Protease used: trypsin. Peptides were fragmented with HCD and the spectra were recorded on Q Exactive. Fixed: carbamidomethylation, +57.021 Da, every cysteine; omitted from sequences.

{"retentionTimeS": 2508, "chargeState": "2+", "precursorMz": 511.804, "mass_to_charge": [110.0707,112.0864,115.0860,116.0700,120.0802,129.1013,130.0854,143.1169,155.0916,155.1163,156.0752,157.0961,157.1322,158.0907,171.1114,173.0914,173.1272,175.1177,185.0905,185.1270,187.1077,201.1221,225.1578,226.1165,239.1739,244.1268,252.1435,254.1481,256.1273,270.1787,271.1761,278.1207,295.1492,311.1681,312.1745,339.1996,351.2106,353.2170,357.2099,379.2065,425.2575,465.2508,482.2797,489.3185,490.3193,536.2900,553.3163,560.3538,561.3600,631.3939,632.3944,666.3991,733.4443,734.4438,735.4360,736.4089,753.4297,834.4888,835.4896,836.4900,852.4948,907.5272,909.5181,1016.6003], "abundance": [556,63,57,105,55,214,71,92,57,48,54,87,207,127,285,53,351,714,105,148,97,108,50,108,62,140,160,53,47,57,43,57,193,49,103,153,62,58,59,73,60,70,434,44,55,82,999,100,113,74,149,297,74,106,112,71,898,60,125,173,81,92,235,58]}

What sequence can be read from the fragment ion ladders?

Neutral mass 1021.593 Da (precursor m/z 511.804, 2+).

y series, C-terminal residue first, counted from water plus a proton (19.018):
y1 175.1177: +156.0999 = R
y2 312.1745: +137.0568 = H
y3 425.2575: +113.0830 = L/I
y4 482.2797: +57.0222 = G
y5 553.3163: +71.0366 = A
y6 666.3991: +113.0828 = L/I
y7 753.4297: +87.0306 = S
y8 852.4948: +99.0651 = V
y9 909.5181: +57.0233 = G
Taking the last y ion from MH+ leaves 113.08 = L/I

Stepping through the b ions from the N-terminus, beginning from a proton (1.007):
b2 171.1114: +170.1041 = possibly A + V, or G + L/I (order not shown)
b3 270.1787: +99.0673 = V
b4 357.2099: +87.0312 = S

LGVSIAGLHR matches; calculated mass 1021.603 Da. The mass differences alone cannot distinguish L from I.

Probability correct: 0.90
Interpreted peaks:
175.1177  y1
312.1745  y2
425.2575  y3
482.2797  y4
553.3163  y5
666.3991  y6
753.4297  y7
852.4948  y8
909.5181  y9
171.1114  b2
270.1787  b3
357.2099  b4
158.0907  y1-NH3
295.1492  y2-NH3
465.2508  y4-NH3
536.2900  y5-NH3
736.4089  y7-NH3
834.4888  y8-H2O
339.1996  b4-H2O
143.1169  a2
129.1013  GV-CO internal
157.0961  GV internal
157.1322  IA-CO internal
173.1272  SI-CO internal
185.1270  IA internal
187.1077  VS internal
201.1221  SI internal
226.1165  GVS-H2O internal
244.1268  GVS internal
379.2065  AGLH internal
110.0707  imm. H
112.0864  imm. R-NH3